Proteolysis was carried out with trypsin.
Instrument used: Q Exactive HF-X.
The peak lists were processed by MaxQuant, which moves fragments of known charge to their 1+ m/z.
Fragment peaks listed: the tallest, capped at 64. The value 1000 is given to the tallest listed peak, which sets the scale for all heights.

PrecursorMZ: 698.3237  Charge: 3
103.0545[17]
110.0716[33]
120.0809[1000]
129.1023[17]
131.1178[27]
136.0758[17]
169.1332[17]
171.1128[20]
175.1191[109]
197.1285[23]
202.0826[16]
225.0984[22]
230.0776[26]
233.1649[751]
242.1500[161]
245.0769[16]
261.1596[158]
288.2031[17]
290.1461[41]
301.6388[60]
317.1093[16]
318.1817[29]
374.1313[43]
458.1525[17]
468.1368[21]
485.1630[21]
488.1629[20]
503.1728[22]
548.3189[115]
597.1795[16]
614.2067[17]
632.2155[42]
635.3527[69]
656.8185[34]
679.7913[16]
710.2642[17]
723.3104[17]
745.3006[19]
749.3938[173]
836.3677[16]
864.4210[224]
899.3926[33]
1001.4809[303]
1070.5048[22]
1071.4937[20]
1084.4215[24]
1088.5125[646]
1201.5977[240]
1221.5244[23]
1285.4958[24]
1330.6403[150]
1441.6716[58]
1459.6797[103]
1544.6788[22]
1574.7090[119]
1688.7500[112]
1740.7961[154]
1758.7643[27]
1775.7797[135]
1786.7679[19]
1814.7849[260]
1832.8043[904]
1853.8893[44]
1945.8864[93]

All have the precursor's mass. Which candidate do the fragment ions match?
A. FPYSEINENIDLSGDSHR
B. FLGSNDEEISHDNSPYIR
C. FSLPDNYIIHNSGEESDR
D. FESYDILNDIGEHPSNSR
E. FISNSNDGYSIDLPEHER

Option B: FLGSNDEEISHDNSPYIR. Match counts for b and y ions: 2 for A, 18 for B, 3 for C, 2 for D and 5 for E.

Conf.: 99%
Fragment annotation: 120.0809 -> imm. F; 1832.8043 -> y16; 233.1649 -> a2; 1088.5125 -> y9; 1001.4809 -> y8; 1814.7849 -> y16-H2O; 1201.5977 -> y10; 864.4210 -> y7; 749.3938 -> y6; 261.1596 -> b2; 1330.6403 -> y11; 1775.7797 -> y15; 1574.7090 -> y13; 548.3189 -> y4; 1688.7500 -> y14; 175.1191 -> y1; 1459.6797 -> y12; 1945.8864 -> y17; 635.3527 -> y5; 1441.6716 -> y12-H2O; 374.1313 -> internal-GSND; 656.8185 -> y11-H2O++; 110.0716 -> imm. H; 318.1817 -> b3; 1758.7643 -> y15-NH3; 230.0776 -> internal-ND; 1070.5048 -> y9-H2O; 225.0984 -> internal-SH; 488.1629 -> internal-NDEE; 1071.4937 -> y9-NH3; 171.1128 -> internal-LG; 288.2031 -> y2; 136.0758 -> imm. Y; 202.0826 -> internal-SN; 245.0769 -> internal-DE; 317.1093 -> internal-SND; 836.3677 -> y14-NH3++